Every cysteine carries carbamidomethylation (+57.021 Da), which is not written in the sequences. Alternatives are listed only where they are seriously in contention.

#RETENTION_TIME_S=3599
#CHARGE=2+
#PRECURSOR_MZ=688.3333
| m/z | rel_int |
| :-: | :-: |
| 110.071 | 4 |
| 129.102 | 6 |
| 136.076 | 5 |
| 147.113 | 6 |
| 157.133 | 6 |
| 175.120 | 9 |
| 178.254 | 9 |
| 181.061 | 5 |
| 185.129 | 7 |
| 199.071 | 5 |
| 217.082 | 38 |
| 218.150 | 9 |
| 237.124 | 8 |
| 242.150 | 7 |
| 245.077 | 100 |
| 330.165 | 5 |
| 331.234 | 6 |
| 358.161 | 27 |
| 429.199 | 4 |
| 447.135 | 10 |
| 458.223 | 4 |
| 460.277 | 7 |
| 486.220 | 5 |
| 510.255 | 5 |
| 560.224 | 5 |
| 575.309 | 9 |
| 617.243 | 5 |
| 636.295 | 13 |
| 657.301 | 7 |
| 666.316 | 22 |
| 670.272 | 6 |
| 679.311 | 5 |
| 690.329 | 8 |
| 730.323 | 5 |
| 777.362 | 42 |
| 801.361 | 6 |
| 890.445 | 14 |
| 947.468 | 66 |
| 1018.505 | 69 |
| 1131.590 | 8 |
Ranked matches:
1. DEIAGLSDDEIAK | 99%
Chemical formula: C57H94N14O25
Precursor mass error: +0.4 ppm
Bonds covered: 11 of 12
Neutral mass: 1374.652 Da
Residues the ladder does not order: D1-E2
Assignments:
y1-18	129.102
y1	147.113
internal-IA-28	157.133
internal-IA	185.129
a2	217.082
y2	218.150
internal-IAG	242.150
b2	245.077
a3	330.165
y3	331.234
b3	358.161
b4	429.199
internal-SDDE	447.135
a5	458.223
y4	460.277
b5	486.220
y5	575.309
y6	690.329
y7	777.362
b8	801.361
y8	890.445
y9	947.468
y10	1018.505
y11	1131.590

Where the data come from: Sample organism: Moorella thermoacetica ATCC 39073. The digestion used trypsin. Data were collected with HCD fragmentation on Orbitrap Fusion Lumos.